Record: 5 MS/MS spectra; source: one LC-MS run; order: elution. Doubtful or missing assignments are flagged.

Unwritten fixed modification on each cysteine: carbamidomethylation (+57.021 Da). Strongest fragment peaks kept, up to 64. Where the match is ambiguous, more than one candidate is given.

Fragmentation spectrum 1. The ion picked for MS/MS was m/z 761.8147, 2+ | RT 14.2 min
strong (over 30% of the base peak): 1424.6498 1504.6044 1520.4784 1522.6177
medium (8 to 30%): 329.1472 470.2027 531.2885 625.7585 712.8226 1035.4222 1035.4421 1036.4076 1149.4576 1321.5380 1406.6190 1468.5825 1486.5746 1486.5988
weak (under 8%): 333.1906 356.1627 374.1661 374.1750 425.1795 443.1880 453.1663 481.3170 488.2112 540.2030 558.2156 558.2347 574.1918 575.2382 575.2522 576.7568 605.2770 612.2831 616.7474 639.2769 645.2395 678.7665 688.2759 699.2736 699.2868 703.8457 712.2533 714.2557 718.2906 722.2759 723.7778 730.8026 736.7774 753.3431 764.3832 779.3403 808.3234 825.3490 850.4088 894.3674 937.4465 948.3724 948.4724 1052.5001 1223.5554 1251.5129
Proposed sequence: SNATNSSYS(+79.97)PTTGR [0.95]
Calculated mass: 1521.6097 Da; Precursor error: +3.4 ppm; Intensity explained: 45%; Neutral mass: 1521.615 Da
Fragment matches: 333.1906 is y3; 531.2885 is y5; 948.3724 is y8; 1035.4222 is y9; 1149.4576 is y10; 625.7585 is y11^2; 1321.5380 is y12; 718.2906 is y13^2; 374.1661 is b4; 488.2112 is b5; 575.2382 is b6; 825.3490 is b8; 850.4088 is y8-H3PO4; 937.4465 is y9-H3PO4; 576.7568 is y11-H3PO4^2; 616.7474 is y11-H2O^2; 1223.5554 is y12-H3PO4; 612.2831 is y12-H3PO4^2; 356.1627 is b4-H2O; 470.2027 is b5-H2O; 558.2156 is b6-NH3; 645.2395 is b7-NH3; 808.3234 is b8-NH3; 894.3674 is b9-H3PO4; 712.8226 is precursor-H3PO4^2; 1522.6177 is precursor

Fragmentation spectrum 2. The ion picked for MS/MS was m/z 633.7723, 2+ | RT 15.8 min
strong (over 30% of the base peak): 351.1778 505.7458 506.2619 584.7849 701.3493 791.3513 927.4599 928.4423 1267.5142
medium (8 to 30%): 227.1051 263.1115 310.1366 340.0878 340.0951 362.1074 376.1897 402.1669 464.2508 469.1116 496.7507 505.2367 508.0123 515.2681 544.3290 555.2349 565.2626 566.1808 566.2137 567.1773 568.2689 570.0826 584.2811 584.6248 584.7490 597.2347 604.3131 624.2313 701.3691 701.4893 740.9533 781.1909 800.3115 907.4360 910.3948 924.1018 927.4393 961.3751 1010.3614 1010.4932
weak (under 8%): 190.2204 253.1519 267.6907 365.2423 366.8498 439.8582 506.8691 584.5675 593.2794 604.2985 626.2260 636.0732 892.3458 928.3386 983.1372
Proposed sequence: SAT(+79.97)PEPVTDNR [0.95]
Calculated mass: 1265.5289 Da; Precursor error: +0.9 ppm; Intensity explained: 31%; Neutral mass: 1265.530 Da
Fragment matches: 505.2367 is y4; 604.2985 is y5; 701.3493 is y6; 351.1778 is y6^2; 927.4599 is y8; 340.0878 is b3; 566.1808 is b5; 1010.4932 is y9-H3PO4; 505.7458 is y9-H3PO4^2; 565.2626 is b6-H3PO4; 584.7849 is precursor-H3PO4^2

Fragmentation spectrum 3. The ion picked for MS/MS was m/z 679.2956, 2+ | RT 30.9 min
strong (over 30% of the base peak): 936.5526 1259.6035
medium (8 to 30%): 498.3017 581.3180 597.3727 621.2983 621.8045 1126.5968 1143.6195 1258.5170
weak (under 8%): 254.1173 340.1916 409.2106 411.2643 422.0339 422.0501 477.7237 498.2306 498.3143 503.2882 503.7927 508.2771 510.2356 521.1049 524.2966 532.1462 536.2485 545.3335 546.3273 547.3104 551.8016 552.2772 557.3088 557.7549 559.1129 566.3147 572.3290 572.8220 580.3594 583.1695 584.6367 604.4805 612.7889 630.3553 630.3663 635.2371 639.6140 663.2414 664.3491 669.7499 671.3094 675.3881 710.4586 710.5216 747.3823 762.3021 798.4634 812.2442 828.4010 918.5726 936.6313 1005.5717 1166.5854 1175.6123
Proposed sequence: S(+79.97)SS(+79.97)PELVTHLK [0.50]; alternatively SS(+79.97)S(+79.97)PELVTHLK [0.45]
Neutral mass: 1356.577 Da
Fragment matches (best match): 498.3017 is y4; 597.3727 is y5; 710.4586 is y6; 936.5526 is y8; 552.2772 is y9^2; 422.0339 is b3; 1005.5717 is y9-H3PO4; 503.2882 is y9-H3PO4^2; 663.2414 is b6-H3PO4; 762.3021 is b7-H3PO4; 503.7927 is y9-H3PO4^2 isotope

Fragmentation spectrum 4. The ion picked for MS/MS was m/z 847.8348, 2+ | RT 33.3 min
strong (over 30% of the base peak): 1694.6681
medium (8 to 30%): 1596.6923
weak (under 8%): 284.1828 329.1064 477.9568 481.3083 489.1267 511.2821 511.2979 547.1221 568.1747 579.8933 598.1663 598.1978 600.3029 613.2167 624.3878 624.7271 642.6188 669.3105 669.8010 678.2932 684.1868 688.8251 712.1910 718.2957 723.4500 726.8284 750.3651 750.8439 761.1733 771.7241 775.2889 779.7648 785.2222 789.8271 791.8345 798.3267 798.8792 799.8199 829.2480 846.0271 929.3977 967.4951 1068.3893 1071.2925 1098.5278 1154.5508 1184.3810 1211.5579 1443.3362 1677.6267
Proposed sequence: SGDS(+79.97)GGGMY(+79.97)VINLHK [0.90]
Calculated mass: 1693.6572 Da; Precursor error: -1.3 ppm; Intensity explained: 58%; Neutral mass: 1693.655 Da
Fragment matches: 511.2979 is y4; 624.3878 is y5; 723.4500 is y6; 1154.5508 is y9; 1211.5579 is y10; 718.2957 is y12^2; 1071.2925 is b10; 1184.3810 is b11; 669.3105 is y12-H3PO4^2; 726.8284 is y13-H3PO4^2; 329.1064 is b4-H3PO4; 1694.6681 is precursor

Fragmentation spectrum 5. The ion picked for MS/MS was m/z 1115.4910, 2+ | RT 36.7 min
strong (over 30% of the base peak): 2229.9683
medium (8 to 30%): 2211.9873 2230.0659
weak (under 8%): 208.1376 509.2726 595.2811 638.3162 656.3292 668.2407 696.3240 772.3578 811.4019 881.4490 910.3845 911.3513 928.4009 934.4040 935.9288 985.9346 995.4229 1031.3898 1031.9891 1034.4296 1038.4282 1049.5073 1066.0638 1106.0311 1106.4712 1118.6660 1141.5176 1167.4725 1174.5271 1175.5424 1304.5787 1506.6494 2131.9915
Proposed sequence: EIGINEDQFQEACTS(+79.97)PLAK [0.60]
Neutral mass: 2228.967 Da
Fragment matches: 595.2811 is y5; 696.3240 is y6; 656.3292 is b6; 1174.5271 is b10; 910.3845 is y8-NH3; 1038.4282 is y9-H2O; 1167.4725 is y10-NH3; 509.2726 is b5-H2O; 638.3162 is b6-H2O; 1106.4712 is precursor-H2O^2; 2229.9683 is precursor

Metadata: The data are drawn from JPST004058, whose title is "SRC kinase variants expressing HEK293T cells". Sample origin: Homo sapiens. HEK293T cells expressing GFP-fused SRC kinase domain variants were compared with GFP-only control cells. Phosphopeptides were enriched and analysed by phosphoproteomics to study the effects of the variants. Lysate digested with EasyPep Mini kit; phosphopeptides enriched with High-Select TiO2 kit; LC-MS/MS. Sample details: strain: HEK293T; material: cell lysate; extract: TiO2 phosphopeptide enrichment. enzyme=trypsin.